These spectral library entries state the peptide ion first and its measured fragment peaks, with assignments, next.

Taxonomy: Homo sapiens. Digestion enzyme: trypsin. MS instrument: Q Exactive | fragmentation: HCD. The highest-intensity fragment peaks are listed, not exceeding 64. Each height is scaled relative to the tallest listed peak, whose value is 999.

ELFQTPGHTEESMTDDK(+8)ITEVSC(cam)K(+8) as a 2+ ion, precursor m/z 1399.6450
(101.071;84) imm(Q)
(110.071;340) imm(H)
(120.081;866) imm(F)
(133.043;80) imm(C(cam))
(137.116;234) y1-H2O
(155.127;116) y1
(212.102;82) internal QT-H2O
(213.087;122) internal TE-H2O
(215.139;524) a2
(230.113;254) internal QT
(231.097;118) internal TE
(243.134;664) b2
(264.144;99)
(276.133;703) internal FQ
(292.140;86) internal PGH
(315.157;545) y2
(359.170;91) internal FQT-H2O
(372.190;135) b3-H2O
(377.180;252) internal FQT
(390.200;89) b3
(393.185;93) internal TPGH
(402.189;999) y3
(500.253;88) b4-H2O
(501.256;663) y4
(518.259;205) b4
(601.295;253) b5-H2O
(619.305;216) b5
(630.298;320) y5
(651.275;90) internal PGHTEE
(731.346;822) y6
(844.430;317) y7
(882.439;82) a8
(894.567;96)
(910.435;131) b8
(980.541;374) y8
(1081.991;211) y19-NH3(2+)
(1085.417;88)
(1090.491;832) y19(2+)
(1091.225;96)
(1095.564;359) y9
(1141.010;206) y20(2+)
(1161.669;739)
(1179.688;800)
(1180.672;308)
(1196.522;122) y21-NH3(2+)
(1200.445;102)
(1210.589;129) y10
(1259.468;99)
(1269.573;100) b11
(1278.578;124) y22(2+)
(1300.670;284)
(1381.616;222)
(1382.615;238)
(1390.645;735) parent-H2O(2+)
(1391.127;863) parent-NH3(2+)
(1507.786;216)
(1508.791;237)
(1515.793;309)
(1529.704;123) y13
(1530.672;103)
(1621.726;132)
(1639.740;275)
(1888.819;91) y16
(2179.913;255)
Estimated probability: 99%

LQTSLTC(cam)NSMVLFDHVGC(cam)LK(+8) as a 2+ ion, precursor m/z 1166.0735
(101.071;119) imm(Q)
(110.071;129) imm(H)
(129.102;102)
(131.118;355)
(137.116;91) y1-H2O
(155.127;135) y1
(171.076;74)
(173.128;71) internal SL-CO
(201.123;140) internal SL
(208.097;69)
(212.103;101) internal QT-H2O
(215.139;106) internal LT
(218.058;68) internal GC(cam)
(225.123;181) b2-NH3
(230.114;115) internal QT
(242.149;999) b2
(268.211;122) y2
(275.081;69) internal C(cam)N
(284.160;301) internal TSL-H2O
(302.169;129) internal TSL
(310.212;103)
(325.186;113) b3-H2O
(343.197;244) b3
(367.196;95)
(385.206;115)
(394.210;175)
(395.194;95)
(397.244;74)
(403.219;78) internal TSLT
(412.218;308) b4-H2O
(413.214;90)
(428.242;120) y3
(430.229;142) b4
(480.280;69)
(485.263;744) y4
(495.255;73)
(496.239;86)
(513.261;81)
(515.318;112)
(525.303;102) b5-H2O
(584.330;312) y5
(721.390;661) y6
(830.362;73)
(836.416;346) y7
(837.407;113)
(894.915;73) y15(2+)
(983.484;409) y8
(1045.482;82)
(1046.494;82)
(1078.545;79) y9-H2O
(1096.568;552) y9
(1098.549;78)
(1101.504;78)
(1195.640;274) y10
(1326.673;192) y11
(1413.704;171) y12
(1414.689;109)
(1527.772;162) y13
(1528.717;96)
(1687.771;164) y14
(1689.750;75)
(1788.826;197) y15
(1790.782;86)
(1901.866;68)
Estimated probability: 99%

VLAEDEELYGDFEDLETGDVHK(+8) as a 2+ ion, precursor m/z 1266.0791
(101.071;126)
(102.055;147) imm(E)
(110.071;400) imm(H)
(120.081;157) imm(F)
(136.076;440) imm(Y)
(137.116;334) y1-H2O
(155.127;88) y1
(169.097;143)
(175.119;76)
(185.128;153) internal LA
(185.165;884) a2
(199.070;86)
(201.086;198) internal AE
(213.159;999) b2
(217.082;106) internal ED-CO
(226.118;98)
(229.118;97) internal DL
(241.082;87) internal EE-H2O
(245.076;343) internal ED
(259.092;260) internal EE
(269.170;86)
(274.175;258) y2-H2O
(284.197;430) b3
(292.185;504) y2
(316.113;473) internal AED
(358.160;93) internal EDL
(374.117;794) internal EDE
(391.254;456) y3
(413.238;88) b4
(425.198;108)
(429.198;164) internal LAED
(445.155;292) internal AEDE
(473.185;124)
(485.153;145)
(487.199;153) internal DEEL
(506.283;97) y4
(510.259;130) b5-H2O
(528.263;161) b5
(540.228;123)
(558.242;115)
(563.301;274) y5
(574.195;164)
(657.304;279) b6
(664.350;520) y6
(687.283;522)
(768.341;144) b7-H2O
(786.349;594) b7
(793.388;325) y7
(800.369;127)
(860.374;126)
(899.436;281) b8
(906.470;402) y8
(1021.491;254) y9
(1138.481;117)
(1150.524;124) y10
(1151.553;103)
(1202.671;117)
(1248.612;299)
(1297.594;322) y11
(1469.649;774) y13
(1471.644;157)
(1632.705;408) y14
(1745.797;119) y15
Estimated probability: 99%